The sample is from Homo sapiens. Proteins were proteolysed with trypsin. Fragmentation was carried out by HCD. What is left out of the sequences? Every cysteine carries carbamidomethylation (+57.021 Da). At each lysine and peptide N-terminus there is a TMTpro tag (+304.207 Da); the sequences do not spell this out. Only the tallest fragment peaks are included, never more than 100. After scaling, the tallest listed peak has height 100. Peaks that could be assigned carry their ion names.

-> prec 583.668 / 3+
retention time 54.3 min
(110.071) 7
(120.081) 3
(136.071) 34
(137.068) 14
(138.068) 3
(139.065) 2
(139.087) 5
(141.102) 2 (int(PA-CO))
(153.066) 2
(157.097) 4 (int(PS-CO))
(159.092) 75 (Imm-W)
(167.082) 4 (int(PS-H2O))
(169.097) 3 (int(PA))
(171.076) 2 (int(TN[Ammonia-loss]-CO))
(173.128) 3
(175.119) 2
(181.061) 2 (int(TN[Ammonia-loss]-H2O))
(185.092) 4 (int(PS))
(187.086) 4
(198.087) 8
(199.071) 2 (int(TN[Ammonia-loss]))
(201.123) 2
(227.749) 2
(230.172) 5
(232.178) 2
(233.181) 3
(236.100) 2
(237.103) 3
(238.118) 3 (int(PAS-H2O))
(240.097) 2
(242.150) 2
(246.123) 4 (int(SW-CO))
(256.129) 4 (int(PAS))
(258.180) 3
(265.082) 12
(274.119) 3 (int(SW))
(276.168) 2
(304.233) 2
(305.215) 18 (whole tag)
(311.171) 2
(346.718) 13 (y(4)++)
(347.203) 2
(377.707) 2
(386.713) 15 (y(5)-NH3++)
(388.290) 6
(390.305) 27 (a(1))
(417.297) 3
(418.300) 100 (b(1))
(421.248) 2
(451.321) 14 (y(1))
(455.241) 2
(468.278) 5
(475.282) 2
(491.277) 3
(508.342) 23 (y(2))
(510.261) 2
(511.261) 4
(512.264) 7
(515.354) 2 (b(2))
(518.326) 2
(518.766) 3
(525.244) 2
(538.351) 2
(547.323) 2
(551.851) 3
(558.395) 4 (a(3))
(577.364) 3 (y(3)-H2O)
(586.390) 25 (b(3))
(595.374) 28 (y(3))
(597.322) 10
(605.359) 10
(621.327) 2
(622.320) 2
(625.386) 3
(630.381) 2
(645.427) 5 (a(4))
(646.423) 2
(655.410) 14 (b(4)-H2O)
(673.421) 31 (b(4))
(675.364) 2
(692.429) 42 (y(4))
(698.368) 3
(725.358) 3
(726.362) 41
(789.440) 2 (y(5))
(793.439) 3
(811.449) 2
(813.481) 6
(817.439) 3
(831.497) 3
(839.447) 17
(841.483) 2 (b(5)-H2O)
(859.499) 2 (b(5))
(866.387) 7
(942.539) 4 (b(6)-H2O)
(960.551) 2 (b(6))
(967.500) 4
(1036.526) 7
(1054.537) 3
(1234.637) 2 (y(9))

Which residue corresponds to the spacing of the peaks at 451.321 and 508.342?
Delta = 57.021; match: glycine (G) (residue mass 57.021).

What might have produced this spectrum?
1. IPASWTN[Ammonia-loss]PSGK, 0.90

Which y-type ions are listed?
y1, y2, y3, y4, y5 and y9.

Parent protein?
Tripeptidyl-peptidase 2 (TPP2, P29144), residues 99 to 109.